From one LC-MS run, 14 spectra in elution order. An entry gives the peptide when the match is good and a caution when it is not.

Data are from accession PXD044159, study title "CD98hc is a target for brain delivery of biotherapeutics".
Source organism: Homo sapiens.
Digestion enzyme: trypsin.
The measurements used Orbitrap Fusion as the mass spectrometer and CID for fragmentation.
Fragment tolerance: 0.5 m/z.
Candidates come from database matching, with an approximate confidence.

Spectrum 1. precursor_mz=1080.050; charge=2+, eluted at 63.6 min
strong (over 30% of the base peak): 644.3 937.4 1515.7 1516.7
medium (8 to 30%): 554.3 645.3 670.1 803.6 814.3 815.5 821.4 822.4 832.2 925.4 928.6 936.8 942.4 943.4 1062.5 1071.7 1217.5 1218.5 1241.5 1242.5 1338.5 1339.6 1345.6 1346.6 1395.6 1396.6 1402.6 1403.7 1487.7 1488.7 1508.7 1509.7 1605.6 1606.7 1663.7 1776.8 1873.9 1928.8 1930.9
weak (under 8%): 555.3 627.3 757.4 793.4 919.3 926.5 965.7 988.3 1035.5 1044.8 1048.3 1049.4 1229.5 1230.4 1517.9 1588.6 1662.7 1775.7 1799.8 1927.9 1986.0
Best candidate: [+229.1629]-GPP[+15.9949]GPP[+15.9949]GPP[+15.9949]GEQGLP[+15.9949]GLEGR
Confidence: 0.70
Competing matches: none of these (0.30)
Labelled peaks: y19++ = 937.4, y6+ = 644.3, b14+ = 1515.7, y6+ isotope = 645.3, y17++ = 832.2, b11+ = 1217.5, b4+ = 554.3, y13+ = 1338.5, b7+ = 821.4, y16++ = 803.6, y9+ = 942.4, y8+ = 814.3, b12+ = 1345.6, b12+ isotope = 1346.6, y16+ = 1605.6, y9-NH3+ = 925.4, y14+ = 1395.6, y13++ = 670.1, y12+ = 1241.5, b13+ = 1402.6, y15+ = 1508.7, a14+ = 1487.7, y8+ isotope = 815.5, y12+ isotope = 1242.5, y6-NH3+ = 627.3, y16-NH3+ = 1588.6, y18+ = 1775.7, b4+ isotope = 555.3, b18+ = 1927.9, y17+ = 1662.7, a7+ = 793.4, y9-NH3+ isotope = 926.5, y7+ = 757.4

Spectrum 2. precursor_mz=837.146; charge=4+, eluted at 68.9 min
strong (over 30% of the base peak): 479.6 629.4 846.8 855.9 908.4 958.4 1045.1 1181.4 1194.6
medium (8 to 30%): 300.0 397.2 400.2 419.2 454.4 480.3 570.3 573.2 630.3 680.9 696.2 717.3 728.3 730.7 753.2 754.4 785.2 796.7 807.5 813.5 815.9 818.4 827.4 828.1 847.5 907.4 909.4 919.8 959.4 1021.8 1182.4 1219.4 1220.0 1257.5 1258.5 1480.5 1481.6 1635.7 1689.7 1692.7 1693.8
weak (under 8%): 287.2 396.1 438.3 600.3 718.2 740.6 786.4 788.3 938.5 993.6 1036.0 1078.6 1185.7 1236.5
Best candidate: [+229.1629]-GLP[+15.9949]GPP[+15.9949]GAP[+15.9949]GPQGFQGPP[+15.9949]GEP[+15.9949]GEP[+15.9949]GASGPM[+15.9949]GPR
Confidence: 0.35
Competing matches: [+229.1629]-GLP[+15.9949]GPP[+15.9949]GAP[+15.9949]GPQGFQGPP[+15.9949]GEP[+15.9949]GEP[+15.9949]GASGP[+15.9949]MGPR (0.15); [+229.1629]-GLP[+15.9949]GPP[+15.9949]GAP[+15.9949]GPQGFQGPP[+15.9949]GEP[+15.9949]GEP[+15.9949]GASGPMGP[+15.9949]R (0.15); none of these (0.35)
Labelled peaks, assuming the first: b8+ = 908.4, y13++ = 629.4, y10+ = 958.4, y10++ = 479.6, b20++ = 1045.1, y18++ = 855.9, b16++ = 846.8, b23++ = 1194.6, y25++ = 1219.4, b2+ = 400.2, b8+ isotope = 909.4, y13+ = 1257.5, y17++ or y9-H2O+ = 827.4, b4+ = 570.3, y10+ isotope = 959.4, y7+ = 717.3, b7++ = 419.2, y19++ = 919.8, y17-H2O++ or b15++ = 818.4, b16+ = 1692.7, y13+ isotope = 1258.5, y21++ = 1021.8, y5+ = 573.2, b15+ = 1635.7, b13++ = 680.9, b16+ isotope = 1693.8, b23-H2O++ = 1185.7, y8+ = 788.3, b20-H2O++ = 1036.0, b10+ = 1078.6, y7+ isotope = 718.2

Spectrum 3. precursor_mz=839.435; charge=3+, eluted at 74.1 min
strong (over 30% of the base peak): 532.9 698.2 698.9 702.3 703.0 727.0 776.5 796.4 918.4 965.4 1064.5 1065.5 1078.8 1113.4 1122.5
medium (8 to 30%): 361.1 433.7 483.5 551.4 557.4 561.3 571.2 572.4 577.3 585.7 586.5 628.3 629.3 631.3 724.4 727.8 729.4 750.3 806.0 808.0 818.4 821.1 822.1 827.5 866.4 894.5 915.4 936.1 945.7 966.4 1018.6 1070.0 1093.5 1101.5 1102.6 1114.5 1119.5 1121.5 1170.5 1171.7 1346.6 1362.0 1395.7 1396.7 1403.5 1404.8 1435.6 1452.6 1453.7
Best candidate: [+229.1629]-TGPPGP[+15.9949]GGVVGPQGPTGETGPIGER
Confidence: 0.35
Competing matches: [+229.1629]-TGPP[+15.9949]GPGGVVGPQGPTGETGPIGER (0.35); none of these (0.30)
Labelled peaks, assuming the first: y15++ = 727.0, b10+ = 1064.5, b10+ isotope = 1065.5, b10++ = 532.9, b9+ = 965.4, y14++ = 698.2, y11+ = 1113.4, y16++ = 776.5, b14++ = 702.3, b22++ = 1078.8, b11+ = 1121.5, y15+ = 1452.6, y3+ = 361.1, b24++ = 1171.7, b13+ = 1346.6, y6+ = 628.3, y11+ isotope = 1114.5, y7+ = 729.4, b9+ isotope = 966.4, y12++ = 585.7, y11++ = 557.4, y9+ = 915.4, y15+ isotope = 1453.7, y5+ = 571.2, b19-H2O++ = 936.1, b8+ = 866.4, b18++ = 894.5, y14+ = 1395.7, a6+ = 724.4, y12+ = 1170.5, y24++ = 1093.5, y14+ isotope = 1396.7, y15-NH3+ = 1435.6

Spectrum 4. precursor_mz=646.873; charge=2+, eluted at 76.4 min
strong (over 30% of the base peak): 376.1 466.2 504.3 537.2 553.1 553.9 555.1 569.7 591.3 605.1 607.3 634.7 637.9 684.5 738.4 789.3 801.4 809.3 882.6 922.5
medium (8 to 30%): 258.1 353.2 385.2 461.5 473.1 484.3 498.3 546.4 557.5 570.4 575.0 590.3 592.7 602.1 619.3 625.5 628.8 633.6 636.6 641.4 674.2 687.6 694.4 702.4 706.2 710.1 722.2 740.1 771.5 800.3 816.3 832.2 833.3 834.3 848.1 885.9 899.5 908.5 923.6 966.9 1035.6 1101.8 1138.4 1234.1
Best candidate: EQILAFSQK[+229.1629]
Confidence: 0.99
Labelled peaks: y3+ = 591.3, y4+ = 738.4, b5-H2O+ = 537.2, y5+ = 809.3, p-H2O++ = 637.9, y1+ = 376.1, b7+ = 789.3, y2+ = 504.3, b4-H2O+ = 466.2, y6+ = 922.5, b3-H2O+ = 353.2, b6+ = 702.4, b4+ = 484.3, b2+ = 258.1, y7+ = 1035.6, y6+ isotope = 923.6

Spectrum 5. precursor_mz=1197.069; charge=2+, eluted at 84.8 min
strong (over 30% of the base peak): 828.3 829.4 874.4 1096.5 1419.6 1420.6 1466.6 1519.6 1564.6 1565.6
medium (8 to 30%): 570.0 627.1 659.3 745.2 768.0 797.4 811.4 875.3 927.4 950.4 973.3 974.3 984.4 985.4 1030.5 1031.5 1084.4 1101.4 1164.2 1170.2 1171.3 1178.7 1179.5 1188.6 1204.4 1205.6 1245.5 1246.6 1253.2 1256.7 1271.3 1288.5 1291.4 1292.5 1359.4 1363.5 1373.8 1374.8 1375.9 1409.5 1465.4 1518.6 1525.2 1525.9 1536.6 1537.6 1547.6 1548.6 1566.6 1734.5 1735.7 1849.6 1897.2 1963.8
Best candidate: not identified

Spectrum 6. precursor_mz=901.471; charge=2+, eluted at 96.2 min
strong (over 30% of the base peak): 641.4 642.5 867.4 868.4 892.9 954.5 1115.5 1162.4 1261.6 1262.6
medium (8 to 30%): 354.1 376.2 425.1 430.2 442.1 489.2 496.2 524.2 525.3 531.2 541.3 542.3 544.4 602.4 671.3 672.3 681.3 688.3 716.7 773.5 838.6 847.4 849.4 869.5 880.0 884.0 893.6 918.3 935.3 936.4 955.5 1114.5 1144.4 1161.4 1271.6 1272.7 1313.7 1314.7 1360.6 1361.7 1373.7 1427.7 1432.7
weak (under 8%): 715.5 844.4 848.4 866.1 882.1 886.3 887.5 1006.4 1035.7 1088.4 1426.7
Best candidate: QELAVFC[+57.0215]SPEPPAK[+229.1629]
Confidence: 0.99
Labelled peaks: y4+ = 641.4, y6+ = 867.4, p-H2O++ = 892.9, y9+ = 1261.6, y7+ = 954.5, b10+ = 1161.4, y8+ = 1114.5, b5-NH3+ = 524.2, y1+ = 376.2, b4-NH3+ = 425.1, b6-NH3+ = 671.3, b8+ = 935.3, y2-NH3+ = 430.2, b6+ = 688.3, y6-H2O+ = 849.4, b3-NH3+ = 354.1, b8-NH3+ = 918.3, b5+ = 541.3, y3+ = 544.4, b10-NH3+ = 1144.4, y10+ = 1360.6, b4+ = 442.1, b7+ = 848.4, b13+ = 1426.7

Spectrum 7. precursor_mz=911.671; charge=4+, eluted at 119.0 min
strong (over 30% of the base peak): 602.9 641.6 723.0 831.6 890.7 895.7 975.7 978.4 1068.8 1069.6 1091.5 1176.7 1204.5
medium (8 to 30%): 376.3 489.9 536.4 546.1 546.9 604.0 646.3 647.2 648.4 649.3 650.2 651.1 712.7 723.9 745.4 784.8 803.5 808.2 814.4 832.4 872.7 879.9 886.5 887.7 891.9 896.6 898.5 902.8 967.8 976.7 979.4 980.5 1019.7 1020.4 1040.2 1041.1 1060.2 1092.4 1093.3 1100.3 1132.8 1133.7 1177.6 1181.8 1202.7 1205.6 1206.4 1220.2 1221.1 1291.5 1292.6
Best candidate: [+229.1629]-C[+57.0215]EEC[+57.0215]GLLLSSEGEC[+57.0215]QGC[+57.0215]YPLDGHILC[+57.0215]K[+229.1629] selected as M+1
Confidence: 0.45
Competing matches: [+229.1629]-C[+57.0215]EEC[+57.0215]GLLLSSEGEC[+57.0215]Q[+0.9840]GC[+57.0215]YPLDGHILC[+57.0215]K[+229.1629] (0.35); none of these (0.20)
Labelled peaks, assuming the first: y16++ = 1068.8, y12++ = 831.6, y9++ = 641.6, y10++ = 723.0, y14++ = 975.7, b8++ = 602.9, b8+ = 1204.5, b7+ = 1091.5, y18++ = 1176.7, y13++ = 895.7, b6+ = 978.4, y19++ = 1220.2, b8+ isotope = 1205.6, y15++ = 1040.2, b7+ isotope = 1092.4, y2+ = 536.4, b9+ = 1291.5, b17++ = 1100.3, b18++ = 1181.8, b4+ = 808.2, y1+ = 376.3, b9+ isotope = 1292.6

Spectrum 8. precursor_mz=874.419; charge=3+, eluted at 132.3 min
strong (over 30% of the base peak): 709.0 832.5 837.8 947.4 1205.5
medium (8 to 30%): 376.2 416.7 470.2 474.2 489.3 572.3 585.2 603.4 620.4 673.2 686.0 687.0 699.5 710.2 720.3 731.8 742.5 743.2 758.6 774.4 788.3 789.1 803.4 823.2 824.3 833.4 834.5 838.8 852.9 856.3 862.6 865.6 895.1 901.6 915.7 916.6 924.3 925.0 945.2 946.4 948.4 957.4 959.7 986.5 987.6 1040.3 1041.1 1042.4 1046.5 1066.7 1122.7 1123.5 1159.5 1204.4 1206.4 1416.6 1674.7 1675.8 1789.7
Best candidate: [+229.1629]-Q[+0.9840]WQC[+57.0215]DQEPC[+57.0215]LVDPDMIK[+229.1629]
Confidence: 0.70
Competing matches: [+229.1629]-QWQ[+0.9840]C[+57.0215]DQEPC[+57.0215]LVDPDMIK[+229.1629] (0.25)
Labelled peaks, assuming the first: b11++ or y12++ = 837.8, y6+ = 947.4, b7+ = 1205.5, y10++ = 709.0, y5+ = 832.5, b7+ isotope = 1206.4, y1+ = 376.2, b10++ = 788.3, y5++ = 416.7, y2+ = 489.3, y7+ = 1046.5, b9++ = 731.8, b11+ = 1674.7, y8+ = 1159.5, b12+ = 1789.7, y13++ = 895.1, y10+ = 1416.6, y3-NH3+ or b7++ = 603.4, b11+ isotope = 1675.8, b3+ = 673.2, y6++ = 474.2, y3+ = 620.4

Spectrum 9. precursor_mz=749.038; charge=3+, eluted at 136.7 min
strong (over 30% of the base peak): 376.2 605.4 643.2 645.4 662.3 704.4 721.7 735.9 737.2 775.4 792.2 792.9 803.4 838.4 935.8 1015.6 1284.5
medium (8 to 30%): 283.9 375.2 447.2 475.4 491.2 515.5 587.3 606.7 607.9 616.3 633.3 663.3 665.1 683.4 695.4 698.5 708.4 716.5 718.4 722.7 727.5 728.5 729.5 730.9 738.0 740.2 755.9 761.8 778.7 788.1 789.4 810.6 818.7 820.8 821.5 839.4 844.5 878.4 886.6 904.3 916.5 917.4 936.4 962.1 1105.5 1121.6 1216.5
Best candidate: [+229.1629]-N[+0.9840]YC[+57.0215]GLPGEYWLGNDK[+229.1629]
Confidence: 0.95
Labelled peaks: b10++ = 735.9, y4+ = 662.3, b5+ = 838.4, b11++ = 792.2, y10++ = 704.4, y1+ = 376.2, b14++ = 935.8, y3+ = 605.4, y5+ = 775.4, b9+ = 1284.5, b9++ = 643.2, y2+ = 491.2, b8+ = 1121.6, y4+ isotope = 663.3, y12++ = 789.4, b5+ isotope = 839.4, b13++ = 878.4, y3-H2O+ = 587.3, b12++ = 820.8

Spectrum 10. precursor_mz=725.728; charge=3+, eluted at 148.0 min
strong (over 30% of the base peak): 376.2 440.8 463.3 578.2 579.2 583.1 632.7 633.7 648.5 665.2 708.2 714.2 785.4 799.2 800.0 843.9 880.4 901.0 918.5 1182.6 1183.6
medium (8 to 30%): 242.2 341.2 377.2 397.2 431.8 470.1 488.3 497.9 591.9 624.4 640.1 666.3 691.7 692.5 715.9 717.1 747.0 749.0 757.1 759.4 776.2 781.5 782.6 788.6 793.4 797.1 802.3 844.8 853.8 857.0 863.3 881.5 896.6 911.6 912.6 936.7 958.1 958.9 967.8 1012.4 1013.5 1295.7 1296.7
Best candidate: LQVELDNVTGLLSQSDSK[+229.1629]
Confidence: 0.99
Labelled peaks: b12++ = 648.5, y4+ = 665.2, y2+ = 463.3, y3+ = 578.2, y10++ = 632.7, b15++ = 799.2, y1+ = 376.2, y6++ = 440.8, y6+ = 880.4, b11+ = 1182.6, b16++ = 857.0, y4+ isotope = 666.3, y16++ = 967.8, y6-NH3+ = 863.3, b12+ = 1295.7, b9+ = 1012.4, b11++ = 591.9, b13++ = 691.7, b12+ isotope = 1296.7, b14-H2O++ = 747.0, y13++ = 797.1, b9-H2O++ = 497.9, y5+ = 793.4, b3+ = 341.2, b2+ = 242.2, y5++ = 397.2, b4+ = 470.1, b9+ isotope = 1013.5, y14++ = 853.8

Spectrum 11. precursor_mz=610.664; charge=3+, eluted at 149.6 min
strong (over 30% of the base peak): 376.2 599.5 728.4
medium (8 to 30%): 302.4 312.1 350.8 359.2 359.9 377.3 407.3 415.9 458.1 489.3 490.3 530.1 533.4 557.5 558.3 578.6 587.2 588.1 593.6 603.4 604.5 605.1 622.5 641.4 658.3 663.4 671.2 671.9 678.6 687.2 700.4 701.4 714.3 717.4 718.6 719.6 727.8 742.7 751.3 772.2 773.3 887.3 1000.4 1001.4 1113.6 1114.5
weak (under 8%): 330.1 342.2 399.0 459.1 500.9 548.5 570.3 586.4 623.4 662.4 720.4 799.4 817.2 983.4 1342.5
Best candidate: DTLQEANDILNNLK[+229.1629]
Confidence: 0.99
Labelled peaks: y1+ = 376.2, b5+ = 587.2, y1+ isotope = 377.3, b13++ = 727.8, y2+ = 489.3, y10++ = 687.2, y9++ = 622.5, b10++ = 557.5, y5++ = 415.9, y7++ = 530.1, b9+ = 1000.4, y3+ = 603.4, y4-NH3+ = 700.4, b5+ isotope = 588.1, b6+ = 658.3, y1-NH3+ or y4++ = 359.2, y4+ = 717.4, b4+ = 458.1, b10+ = 1113.6, b12++ = 671.2, b3-H2O+ = 312.1, b7+ = 772.2, y3++ = 302.4, b8+ = 887.3, y3-NH3+ = 586.4, b9++ = 500.9, b10-H2O++ = 548.5, b9-NH3+ = 983.4, b12-H2O++ = 662.4, b5-NH3+ = 570.3, b3+ = 330.1

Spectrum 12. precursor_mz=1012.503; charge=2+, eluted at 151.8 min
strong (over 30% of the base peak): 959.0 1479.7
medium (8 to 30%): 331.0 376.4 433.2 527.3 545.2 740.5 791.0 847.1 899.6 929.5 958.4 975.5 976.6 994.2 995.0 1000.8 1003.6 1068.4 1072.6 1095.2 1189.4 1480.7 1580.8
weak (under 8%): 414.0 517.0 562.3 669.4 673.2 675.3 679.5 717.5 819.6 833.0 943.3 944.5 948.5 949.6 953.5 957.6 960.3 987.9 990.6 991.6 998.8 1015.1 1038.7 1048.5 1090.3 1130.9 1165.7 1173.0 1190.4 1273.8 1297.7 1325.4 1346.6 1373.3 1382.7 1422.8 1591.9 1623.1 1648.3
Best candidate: C[+57.0215]GILTPGDDFLC[+57.0215]LEGK[+229.1629]
Confidence: 0.99
Labelled peaks: y11+ = 1479.7, y11+ isotope = 1480.7, y12+ = 1580.8, b5-H2O+ = 527.3, b5+ = 545.2, y12++ = 791.0, y11++ = 740.5, y1+ = 376.4, y2+ = 433.2, p-H2O++ = 1003.6, b11+ = 1189.4, b3+ = 331.0, b9+ = 929.5, y6+ = 948.5, y3+ = 562.3, y10+ = 1382.7, y4+ = 675.3, a10+ = 1048.5, b11+ isotope = 1190.4

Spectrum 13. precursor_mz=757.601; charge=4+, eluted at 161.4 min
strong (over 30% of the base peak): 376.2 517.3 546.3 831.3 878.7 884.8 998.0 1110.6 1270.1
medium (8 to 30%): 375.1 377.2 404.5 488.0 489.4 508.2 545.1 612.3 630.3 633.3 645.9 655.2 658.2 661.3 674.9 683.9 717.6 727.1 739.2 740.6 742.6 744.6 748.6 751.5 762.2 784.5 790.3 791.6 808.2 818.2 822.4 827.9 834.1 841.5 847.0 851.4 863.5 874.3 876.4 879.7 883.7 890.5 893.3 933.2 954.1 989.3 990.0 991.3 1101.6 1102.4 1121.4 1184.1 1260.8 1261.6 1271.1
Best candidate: NMNC[+57.0215]IEMGGNPLENSGFEPGAFDGLK[+229.1629]
Confidence: 0.99
Labelled peaks: y1+ = 376.2, y8++ = 517.3, b18++ = 998.0, y3+ = 546.3, b24++ = 1270.1, b15++ = 831.3, b21++ = 1110.6, y4+ = 661.3, y2+ = 489.4, b17++ or b8-NH3+ = 933.2, b21-H2O++ = 1101.6, y13++ = 784.5, y11++ = 683.9, b7+ = 893.3, b10+ = 1121.4, y1+ isotope = 377.2, b6+ = 762.2, b5+ = 633.3, y16++ = 954.1, b22++ = 1184.1

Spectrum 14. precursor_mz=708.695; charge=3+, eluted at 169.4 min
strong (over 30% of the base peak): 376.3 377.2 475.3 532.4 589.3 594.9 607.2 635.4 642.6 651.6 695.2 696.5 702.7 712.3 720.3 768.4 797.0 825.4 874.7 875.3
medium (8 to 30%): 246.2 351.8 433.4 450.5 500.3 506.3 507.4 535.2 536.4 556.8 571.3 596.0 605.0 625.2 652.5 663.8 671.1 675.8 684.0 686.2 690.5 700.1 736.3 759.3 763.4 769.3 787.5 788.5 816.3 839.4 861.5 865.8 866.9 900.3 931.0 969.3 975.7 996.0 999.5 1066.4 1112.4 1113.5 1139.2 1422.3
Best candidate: SYEGEEDTPMGLLLGGVK[+229.1629]
Confidence: 0.90
Labelled peaks: y1+ = 376.3, b17++ = 874.7, b14++ = 768.4, y4+ = 589.3, y3+ = 532.4, b16++ = 825.4, b15++ = 797.0, y1+ isotope = 377.2, y2+ = 475.3, y10++ = 607.2, b6+ = 695.2, b13++ = 712.3, b14-H2O++ = 759.3, y5++ = 351.8, b16-H2O++ = 816.3, y4-H2O+ = 571.3